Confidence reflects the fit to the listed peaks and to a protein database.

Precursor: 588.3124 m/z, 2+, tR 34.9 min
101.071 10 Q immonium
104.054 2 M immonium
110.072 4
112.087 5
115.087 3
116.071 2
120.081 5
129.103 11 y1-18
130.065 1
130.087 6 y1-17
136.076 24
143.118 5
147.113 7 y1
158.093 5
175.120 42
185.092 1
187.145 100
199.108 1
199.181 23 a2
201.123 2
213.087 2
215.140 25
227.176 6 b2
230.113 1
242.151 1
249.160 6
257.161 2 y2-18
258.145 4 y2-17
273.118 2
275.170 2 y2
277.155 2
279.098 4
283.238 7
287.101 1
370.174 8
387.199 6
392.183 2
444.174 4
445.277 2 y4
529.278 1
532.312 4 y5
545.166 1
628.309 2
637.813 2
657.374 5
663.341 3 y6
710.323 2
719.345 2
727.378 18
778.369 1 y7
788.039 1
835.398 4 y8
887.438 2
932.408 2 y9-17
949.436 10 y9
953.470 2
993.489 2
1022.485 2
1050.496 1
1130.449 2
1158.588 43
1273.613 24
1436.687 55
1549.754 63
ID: LINGDMSGIQK
Conf.: highly likely
Other possibilities: none in contention
Modified residues: none
Elemental formula: C49H86N14O17S
Calculated monoisotopic mass: 1174.6016 Da
Error: +7.3 ppm
Matched intensity: 17%
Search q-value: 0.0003
Source protein: CRISPR system single-strand-specific deoxyribonuclease Cas10/Csm1 (subtype III-A) (HMPREF9195_00773, A0AA87NSV9)
Position in protein: 230-240
Measured neutral mass: 1174.610 Da
Order not shown by the fragments: G8-I9

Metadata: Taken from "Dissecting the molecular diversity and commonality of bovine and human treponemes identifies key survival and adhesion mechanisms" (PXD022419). Conditions of this sample: material: cell pellet. Enzyme used for proteolysis: trypsin. MS used: Q Exactive.